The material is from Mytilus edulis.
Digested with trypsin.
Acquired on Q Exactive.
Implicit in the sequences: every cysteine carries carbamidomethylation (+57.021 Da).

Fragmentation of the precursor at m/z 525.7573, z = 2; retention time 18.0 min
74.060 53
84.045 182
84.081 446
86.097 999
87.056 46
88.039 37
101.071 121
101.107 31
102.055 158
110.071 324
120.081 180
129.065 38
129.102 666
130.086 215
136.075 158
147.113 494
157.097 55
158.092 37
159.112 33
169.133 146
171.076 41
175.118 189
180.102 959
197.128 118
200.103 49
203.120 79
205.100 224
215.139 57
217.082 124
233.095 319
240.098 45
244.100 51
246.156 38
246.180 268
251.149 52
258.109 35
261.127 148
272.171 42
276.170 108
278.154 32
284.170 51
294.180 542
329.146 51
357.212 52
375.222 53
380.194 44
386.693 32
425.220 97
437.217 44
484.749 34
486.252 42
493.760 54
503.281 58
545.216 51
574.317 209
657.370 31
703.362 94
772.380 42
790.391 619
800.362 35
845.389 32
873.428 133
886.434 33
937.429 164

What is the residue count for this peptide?
It contains 9 residues.

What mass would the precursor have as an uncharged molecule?
Result 1049.500 Da; calc: (m/z − 1.00728) × 2.

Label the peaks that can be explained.
imm(E-H2O): 84.045
imm(K-NH3): 84.081
imm(L/I): 86.097
imm(Q): 101.071
imm(K): 101.107
imm(E): 102.055
y1-H2O: 129.102
y1-NH3: 130.086
y1: 147.113
b2-CH4SO: 197.128
y2: 246.180
b2: 261.127
internal-EAQ: 329.146
y3-H2O: 357.212
y3: 375.222
y7-H2O(2+): 386.693
y4-NH3: 486.252
parent-CH4SO(2+): 493.760
y4: 503.281
y5: 574.317
y6: 703.362
y7-H2O: 772.380
y7: 790.391
y8-CH4SO: 873.428
y8: 937.429

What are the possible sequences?
LM[Oxidation]SEAQEVK (confidence 0.90)

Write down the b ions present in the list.
b2.